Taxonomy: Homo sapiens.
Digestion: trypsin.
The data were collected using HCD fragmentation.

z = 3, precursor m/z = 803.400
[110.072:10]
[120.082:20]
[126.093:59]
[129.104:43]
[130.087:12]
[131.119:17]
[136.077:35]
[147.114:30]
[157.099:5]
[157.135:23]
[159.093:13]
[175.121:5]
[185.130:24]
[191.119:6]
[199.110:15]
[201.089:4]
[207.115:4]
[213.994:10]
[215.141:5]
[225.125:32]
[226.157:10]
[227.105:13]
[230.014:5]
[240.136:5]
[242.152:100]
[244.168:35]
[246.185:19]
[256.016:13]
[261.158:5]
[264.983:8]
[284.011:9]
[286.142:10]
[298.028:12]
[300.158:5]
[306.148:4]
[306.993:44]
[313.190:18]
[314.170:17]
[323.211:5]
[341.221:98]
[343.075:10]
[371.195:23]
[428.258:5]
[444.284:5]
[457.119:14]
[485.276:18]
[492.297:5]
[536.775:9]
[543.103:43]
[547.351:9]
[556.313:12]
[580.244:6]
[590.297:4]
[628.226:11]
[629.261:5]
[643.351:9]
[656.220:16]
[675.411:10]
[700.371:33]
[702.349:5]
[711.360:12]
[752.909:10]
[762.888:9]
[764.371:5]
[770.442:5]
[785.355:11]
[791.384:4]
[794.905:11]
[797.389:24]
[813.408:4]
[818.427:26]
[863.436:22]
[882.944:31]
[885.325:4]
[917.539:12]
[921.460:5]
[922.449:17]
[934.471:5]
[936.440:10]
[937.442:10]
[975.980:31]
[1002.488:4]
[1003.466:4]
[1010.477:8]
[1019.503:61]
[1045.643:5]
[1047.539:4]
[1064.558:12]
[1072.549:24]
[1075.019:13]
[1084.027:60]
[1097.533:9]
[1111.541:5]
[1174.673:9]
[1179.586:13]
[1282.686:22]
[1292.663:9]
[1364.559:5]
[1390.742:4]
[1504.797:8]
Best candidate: (+42.01)-AKESWEMNSEEKLEQSTIVK (very high, 98%)
Modified residues: acetylation on the N-terminus
From protein: Peptidyl-prolyl cis-trans isomerase FKBP4 (FKBP4, Q02790)
Protein's organism: Homo sapiens
Neutral mass: 2407.178 Da
Peak annotations:
129.10	y1-H2O
130.09	y1-NH3
147.11	y1
159.09	Imm-W
225.13	b2-NH3
242.15	b2
246.19	y2
371.20	b3
547.35	y5
643.35	y11-H2O 2+
675.41	y6
752.91	y13 2+
797.39	parent-H2O 3+
818.43	y14 2+
882.94	y15 2+
917.54	y8
975.98	y16 2+
1019.50	y17 2+
1045.64	y9
1075.02	y18-H2O 2+
1084.03	y18 2+
1174.67	y10
1390.74	y12
1504.80	y13